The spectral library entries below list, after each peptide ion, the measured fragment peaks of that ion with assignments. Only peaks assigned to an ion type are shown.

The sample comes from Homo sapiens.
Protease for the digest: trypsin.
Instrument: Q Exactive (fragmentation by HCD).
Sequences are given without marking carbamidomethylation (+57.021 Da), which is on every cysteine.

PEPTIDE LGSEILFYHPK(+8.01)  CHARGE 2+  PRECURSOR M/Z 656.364
102.055 20 imm(E)
110.072 97 imm(H)
120.081 44 imm(F)
136.076 20 imm(Y)
137.116 35 y1-H2O
143.118 18 a2
145.061 16 internal GS
155.127 25 y1
171.113 56 b2
189.087 17 internal SE-CO
199.071 21 internal SE-H2O
199.180 11 internal IL-CO
215.139 14 internal EI-CO
217.082 41 internal SE
227.175 16 internal IL
233.165 19 internal LF-CO
234.169 26 y2-H2O
235.119 19 internal HP
240.134 26 b3-H2O
243.133 10 internal EI
252.180 100 y2
256.093 31 internal GSE-H2O
258.145 27 b3
261.160 13 internal LF
273.135 15 internal YH-CO
274.103 31 internal GSE
301.130 24 internal YH
312.155 10 internal SEI-H2O
330.165 17 internal SEI
359.194 16 a4
369.177 38 b4-H2O
371.228 17 y3-H2O
387.187 37 b4
389.238 44 y3
448.198 53 internal FYH
472.278 20 a5
482.260 13 b5-H2O
500.270 12 b5
552.302 23 y4
561.282 32 internal LFYH
699.369 54 y5
812.454 73 y6
925.538 29 y7
1054.587 9 y8
1198.627 13 y10
Confidence: almost certain

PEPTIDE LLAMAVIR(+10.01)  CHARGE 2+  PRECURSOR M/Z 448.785
104.053 4 imm(M)
143.117 6 internal AV-CO
167.116 2 y1-H2O
171.112 2 internal AV
175.089 10 internal AM-CO
185.127 38 y1
185.164 4 internal VI-CO
199.180 85 a2
203.084 14 internal AM
213.160 2 internal VI
227.175 31 b2
274.122 16 internal AMA
298.211 12 b3
302.152 4 internal MAV
316.168 2 internal LAM
373.189 8 internal AMAV
387.204 3 internal LAMA
397.278 7 y3
468.315 24 y4
599.355 26 b6
670.392 100 y6
783.475 18 y7
Confidence: almost certain

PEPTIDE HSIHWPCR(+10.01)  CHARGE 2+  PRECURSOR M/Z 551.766
110.072 100 imm(H)
133.043 2 imm(C(cam))
159.091 2 imm(W)
185.127 13 y1
197.103 9 a2
207.087 6 b2-H2O
225.098 28 b2
258.091 2 internal PC
296.150 3 internal HW-CO
320.172 6 b3-H2O
324.146 6 internal HW
338.182 16 b3
442.211 32 y3
447.249 3 a4
475.236 2 b4
542.758 10 precursor-H2O 2+
628.291 25 y4
765.348 25 y5
878.437 16 y6
965.464 19 y7
Confidence: almost certain

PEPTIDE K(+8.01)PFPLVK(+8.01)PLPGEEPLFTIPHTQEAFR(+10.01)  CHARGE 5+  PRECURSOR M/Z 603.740
102.055 46 imm(E)
110.071 15 imm(H)
120.081 88 imm(F)
155.081 15 internal PG
183.148 64 internal PL-CO
185.126 9 y1
207.123 8 internal PH-CO
211.143 41 internal PL
217.132 10 internal PF-CO
221.127 9 internal FT-CO
231.112 16 internal FT-H2O
234.168 20 b2
235.118 41 internal PH
245.127 8 internal PF
249.122 18 internal FT
261.158 8 internal LF
284.123 23 internal PGE
344.195 16 internal LFT-H2O
358.212 9 internal FPL
362.205 10 internal LFT
363.225 19 b3-H2O
381.236 20 b3
403.230 12 y3
413.164 17 internal PGEE
440.716 17 y7-H2O 2+
449.722 27 y7 2+
459.257 8 internal PLFT
489.243 31 y8-H2O 2+
498.248 100 y8 2+
518.846 15 b9 2+
522.945 10 y13 3+
523.279 11 y13 3+ iso1
554.788 7 y9 2+
595.883 12 b11 2+
678.847 29 y11 2+
690.439 22 b6
715.919 10 b13-H2O 2+
724.924 40 b13 2+
735.388 9 y12 2+
743.365 8 y6-H2O
761.378 37 y6
898.435 13 y7
995.489 99 y8
1036.686 10 b9
Confidence: almost certain

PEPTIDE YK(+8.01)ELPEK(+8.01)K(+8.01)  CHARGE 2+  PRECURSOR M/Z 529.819
136.076 23 imm(Y)
137.117 100 y1-H2O
155.127 10 y1
227.103 12 internal PE
291.236 12 y2
300.179 9 b2
363.210 19 internal PEK(+8.01)
429.222 7 b3
448.288 3 y7 2+
517.331 28 y4
630.414 9 y5
741.446 3 y6-H2O
759.455 19 y6
895.561 2 y7
Confidence: almost certain